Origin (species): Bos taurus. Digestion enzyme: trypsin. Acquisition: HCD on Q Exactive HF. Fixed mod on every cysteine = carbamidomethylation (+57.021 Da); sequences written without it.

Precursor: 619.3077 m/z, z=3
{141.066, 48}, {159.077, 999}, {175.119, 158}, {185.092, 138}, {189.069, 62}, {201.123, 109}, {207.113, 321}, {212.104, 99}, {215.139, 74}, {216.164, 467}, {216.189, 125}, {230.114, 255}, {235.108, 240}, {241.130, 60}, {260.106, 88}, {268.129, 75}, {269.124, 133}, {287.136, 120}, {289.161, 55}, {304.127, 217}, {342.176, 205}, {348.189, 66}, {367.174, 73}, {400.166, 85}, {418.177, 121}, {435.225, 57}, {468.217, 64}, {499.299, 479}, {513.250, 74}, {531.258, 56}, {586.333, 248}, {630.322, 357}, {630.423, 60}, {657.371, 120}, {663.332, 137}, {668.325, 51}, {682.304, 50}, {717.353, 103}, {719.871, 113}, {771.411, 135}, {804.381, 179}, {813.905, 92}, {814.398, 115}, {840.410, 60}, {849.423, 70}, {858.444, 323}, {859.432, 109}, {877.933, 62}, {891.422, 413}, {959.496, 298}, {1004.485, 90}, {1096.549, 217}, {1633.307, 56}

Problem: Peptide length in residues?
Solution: Length: 18 residues.

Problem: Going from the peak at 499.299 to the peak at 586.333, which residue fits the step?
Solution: With a residue mass of 87.032, serine (S) matches the gap of 87.034.

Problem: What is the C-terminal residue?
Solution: R, that is, arginine.

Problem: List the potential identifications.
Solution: TGAGMITQHTSNASPINR (prob. 99%)

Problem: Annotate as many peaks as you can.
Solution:
159.077 → b2
499.299 → y4
858.444 → y8
959.496 → y9
230.114 → b3
586.333 → y5
1096.549 → y10
175.119 → y1
185.092 → internal-SP
663.332 → y12^2+
771.411 → y7
269.124 → b4-H2O
418.177 → b5
287.136 → b4
657.371 → y6
719.871 → y13^2+
212.104 → b3-H2O
813.905 → y15^2+
260.106 → internal-AGM
400.166 → b5-H2O
215.139 → internal-IT
513.250 → b6-H2O
367.174 → internal-TQH
849.423 → y16^2+
468.217 → internal-TQHT
877.933 → y17^2+
189.069 → internal-GM
840.410 → y16-H2O^2+
531.258 → b6
289.161 → y2
141.066 → b2-H2O

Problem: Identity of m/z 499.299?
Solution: m/z 499.299 corresponds to y4, i.e. the last 4 residues (PINR), charge 1+.